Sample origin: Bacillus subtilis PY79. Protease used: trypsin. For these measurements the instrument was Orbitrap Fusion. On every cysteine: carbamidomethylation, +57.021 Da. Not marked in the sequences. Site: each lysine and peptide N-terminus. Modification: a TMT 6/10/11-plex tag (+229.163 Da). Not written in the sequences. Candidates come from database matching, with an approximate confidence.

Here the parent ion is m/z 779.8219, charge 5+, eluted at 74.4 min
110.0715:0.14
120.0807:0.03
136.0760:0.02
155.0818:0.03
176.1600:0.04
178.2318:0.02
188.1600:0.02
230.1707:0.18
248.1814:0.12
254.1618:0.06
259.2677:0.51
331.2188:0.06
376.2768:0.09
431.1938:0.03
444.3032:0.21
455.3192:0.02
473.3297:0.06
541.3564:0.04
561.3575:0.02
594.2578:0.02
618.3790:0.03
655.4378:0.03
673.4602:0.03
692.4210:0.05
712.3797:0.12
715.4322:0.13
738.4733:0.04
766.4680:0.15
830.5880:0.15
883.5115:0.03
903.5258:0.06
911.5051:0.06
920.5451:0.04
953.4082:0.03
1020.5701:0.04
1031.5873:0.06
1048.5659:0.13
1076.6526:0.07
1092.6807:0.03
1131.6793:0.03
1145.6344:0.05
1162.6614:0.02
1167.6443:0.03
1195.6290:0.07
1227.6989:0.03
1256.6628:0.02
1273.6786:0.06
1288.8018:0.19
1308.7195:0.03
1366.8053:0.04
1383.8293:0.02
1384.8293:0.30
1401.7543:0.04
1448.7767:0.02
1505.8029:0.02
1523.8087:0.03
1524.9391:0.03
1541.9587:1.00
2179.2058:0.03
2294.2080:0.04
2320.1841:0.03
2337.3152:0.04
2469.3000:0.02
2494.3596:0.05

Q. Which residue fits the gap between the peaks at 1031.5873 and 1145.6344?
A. The residue matching the gap of 114.0471 is asparagine (N), residue mass 114.0429.

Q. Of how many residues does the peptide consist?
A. 27 residues in total.

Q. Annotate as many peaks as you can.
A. 376.28 = y_1 +K; 473.33 = y_2 +P; 830.59 = y_3 +K; 1092.68 = y_5 +FD; 1288.80 = y_7 +PV; 1541.96 = y_9 +PR; 2494.36 = y_17; 331.22 = b_1 +T; 444.30 = b_2 +L; 541.36 = b_3 +P; 766.47 = b_5 +PQ; 903.53 = b_6 +H; 1031.59 = b_7 +Q; 1145.63 = b_8 +N; 1273.68 = b_9 +Q; 1401.75 = b_10 +Q; 455.32 = y_2-H2O; 1524.94 = y_9-NH3; 1256.66 = b_9-NH3; 738.47 = a_5; 155.08 = int PG; 254.16 = int PR; 431.19 = int PGFE; 594.26 = int PGFEY; 712.38 = int PRPVFD; 110.07 = Imm-H; 120.08 = Imm-F; 136.08 = Imm-Y; 230.17 = intact tag

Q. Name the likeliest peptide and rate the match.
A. TLPPQHQNQQPGFEYLMDPRPVFDKPK
Confidence: confident
Runners-up: none

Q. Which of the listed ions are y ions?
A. y1, y2, y3, y5, y7, y9 and y17.

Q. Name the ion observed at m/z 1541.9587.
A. That peak, m/z 1541.9587, is y_9: the last 9 residues (PRPVFDKPK), charge 1+.

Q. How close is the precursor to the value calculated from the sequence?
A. The calculated value is m/z 779.8245, and the resulting error is -3.3 ppm.

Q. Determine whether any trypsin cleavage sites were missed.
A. Zero.